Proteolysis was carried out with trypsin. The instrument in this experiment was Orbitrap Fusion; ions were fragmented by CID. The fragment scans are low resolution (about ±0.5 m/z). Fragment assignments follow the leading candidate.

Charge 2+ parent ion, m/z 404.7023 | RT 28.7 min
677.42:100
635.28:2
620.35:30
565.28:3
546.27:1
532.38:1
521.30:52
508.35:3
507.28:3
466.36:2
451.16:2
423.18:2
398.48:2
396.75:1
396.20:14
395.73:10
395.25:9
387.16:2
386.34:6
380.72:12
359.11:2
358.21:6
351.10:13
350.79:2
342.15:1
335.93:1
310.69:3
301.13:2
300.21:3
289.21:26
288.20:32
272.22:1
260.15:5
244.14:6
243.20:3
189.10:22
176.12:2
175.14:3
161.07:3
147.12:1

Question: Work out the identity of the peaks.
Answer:
y1 +K: 147.12
y2 +P: 244.14
y3 +N: 358.21
y4 +Y: 521.30
y5 +V: 620.35
y5++: 310.69
y6 +G: 677.42
b2 +MG: 189.10
b3 +V: 288.20
b5 +YN: 565.28
a2: 161.07
a3: 260.15
precursor-H2O++: 395.73
y3 isotope: 359.11

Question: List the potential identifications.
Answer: MGVYNPK
How sure: 99%

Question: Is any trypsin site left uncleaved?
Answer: Zero missed sites.

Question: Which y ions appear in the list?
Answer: y1, y2, y3, y4, y5 and y6.